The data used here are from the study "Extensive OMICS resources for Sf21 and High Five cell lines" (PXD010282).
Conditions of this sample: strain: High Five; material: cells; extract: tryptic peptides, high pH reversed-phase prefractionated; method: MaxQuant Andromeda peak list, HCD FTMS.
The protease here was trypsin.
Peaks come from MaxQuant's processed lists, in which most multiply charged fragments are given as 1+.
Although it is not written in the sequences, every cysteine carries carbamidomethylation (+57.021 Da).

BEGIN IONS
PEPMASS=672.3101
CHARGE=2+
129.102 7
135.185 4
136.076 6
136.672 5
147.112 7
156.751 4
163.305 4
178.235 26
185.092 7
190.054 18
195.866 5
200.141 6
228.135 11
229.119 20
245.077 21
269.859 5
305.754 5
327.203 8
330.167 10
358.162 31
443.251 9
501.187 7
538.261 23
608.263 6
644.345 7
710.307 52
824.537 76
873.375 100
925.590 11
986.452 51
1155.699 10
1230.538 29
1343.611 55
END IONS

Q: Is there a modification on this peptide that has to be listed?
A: Yes. Reportable: deamidation on N2.

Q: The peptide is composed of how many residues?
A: The peptide is 11 residues long.

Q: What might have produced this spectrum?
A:
  LN(deam)EIYGDAEYR 0.99

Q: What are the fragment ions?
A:
m/z 538.26: y4
m/z 710.31: y6
m/z 873.38: y7
m/z 986.45: y8
m/z 1230.54: y10
m/z 229.12: b2
m/z 358.16: b3
m/z 330.17: a3
m/z 1343.61: p
m/z 245.08: N(deam)E internal
m/z 136.08: immonium Y

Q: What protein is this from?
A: Piwi-like protein Siwi (LOC113497222, A0A7E5VWI4, Trichoplusia ni), residues 766 to 776.